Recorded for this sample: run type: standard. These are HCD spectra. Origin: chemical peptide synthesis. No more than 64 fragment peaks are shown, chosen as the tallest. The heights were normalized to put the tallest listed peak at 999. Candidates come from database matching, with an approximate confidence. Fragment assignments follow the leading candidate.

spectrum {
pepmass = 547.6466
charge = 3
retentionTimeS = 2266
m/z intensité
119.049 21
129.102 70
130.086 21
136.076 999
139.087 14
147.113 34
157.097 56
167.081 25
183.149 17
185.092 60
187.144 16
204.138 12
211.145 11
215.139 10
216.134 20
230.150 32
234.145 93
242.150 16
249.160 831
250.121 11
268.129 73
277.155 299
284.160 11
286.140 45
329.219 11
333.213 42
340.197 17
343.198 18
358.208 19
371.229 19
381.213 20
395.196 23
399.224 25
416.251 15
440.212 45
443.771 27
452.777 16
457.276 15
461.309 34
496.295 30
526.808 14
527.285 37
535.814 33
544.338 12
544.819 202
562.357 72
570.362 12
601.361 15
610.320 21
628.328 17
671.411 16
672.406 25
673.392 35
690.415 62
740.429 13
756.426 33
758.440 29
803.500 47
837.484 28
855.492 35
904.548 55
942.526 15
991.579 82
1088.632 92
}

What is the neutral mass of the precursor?
1639.918 Da, calculated as (m/z − 1.00728) × 3.

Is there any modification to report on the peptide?
No reportable modification.

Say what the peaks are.
y1 = 147.11, y2 = 234.15, y3 = 333.21, y4 = 461.31, y5 = 562.36, y6 = 690.42, y7 = 803.50, y8 = 904.55, y8++ = 452.78, y9 = 991.58, y9++ = 496.30, y10 = 1088.63, y10++ = 544.82, y11++ = 601.36, b2 = 277.16, y1-H2O = 129.10, y1-NH3 = 130.09, y2-H2O = 216.13, y6-H2O = 672.41, y6-NH3 = 673.39, y8-H2O++ = 443.77, y10-H2O++ = 535.81, a2 = 249.16, internal PS-CO = 157.10, internal PS-H2O = 167.08, internal LP-CO = 183.15, internal PS = 185.09, internal TL-CO = 187.14, internal LP = 211.15, internal TL = 215.14, internal TK = 230.15, internal LQ = 242.15, internal PST-H2O = 268.13, internal PST = 286.14, internal TKV = 329.22, internal QTK-H2O = 340.20, internal TLQ = 343.20, internal QTK = 358.21, internal LPST = 399.22, internal TKVS = 416.25, internal QTKV = 457.28, internal PSTLQ = 527.29, internal PSTLQT = 628.33, imm. Y = 136.08

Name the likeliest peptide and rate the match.
YLYLPSTLQTKVSK
Confidence: very high
Alternative assignments: none

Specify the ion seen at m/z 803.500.
The signal at m/z 803.500 corresponds to y7, namely the last 7 residues (LQTKVSK), charge 1+.

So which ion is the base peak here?
For m/z 136.076, the assignment is imm. Y: the immonium ion of tyrosine.

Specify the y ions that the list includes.
y1, y2, y3, y4, y5, y6, y7, y8, y9, y10 and y11.